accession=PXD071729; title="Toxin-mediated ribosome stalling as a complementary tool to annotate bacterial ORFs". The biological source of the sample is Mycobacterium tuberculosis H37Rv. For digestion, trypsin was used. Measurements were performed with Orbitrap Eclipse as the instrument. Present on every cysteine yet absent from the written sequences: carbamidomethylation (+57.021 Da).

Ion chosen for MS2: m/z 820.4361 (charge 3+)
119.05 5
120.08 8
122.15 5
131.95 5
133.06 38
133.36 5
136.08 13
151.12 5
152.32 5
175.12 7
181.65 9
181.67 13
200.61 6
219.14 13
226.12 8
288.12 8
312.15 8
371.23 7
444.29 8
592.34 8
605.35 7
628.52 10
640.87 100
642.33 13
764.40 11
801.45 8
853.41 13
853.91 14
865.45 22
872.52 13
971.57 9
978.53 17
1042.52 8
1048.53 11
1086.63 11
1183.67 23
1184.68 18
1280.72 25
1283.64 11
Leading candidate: TGVLSGDAIYAMPPDVSLLDLVGR (prob. 0.90)
Modifications: none
Monoisotopic mass: 2458.2778 Da
Precursor error: +3.5 ppm
Matched intensity: 43%
Backbone bonds with an ion: 8 of 23
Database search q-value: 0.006
Observed mass: 2458.286 Da
Annotated peaks: Y immonium at 136.08, y1 at 175.12, b4 at 371.23, y4 at 444.29, y11 2+ at 592.34, y12 2+ at 640.87, y8 at 872.52, b11 at 1048.53, y10 at 1086.63, y11 at 1183.67, y12 at 1280.72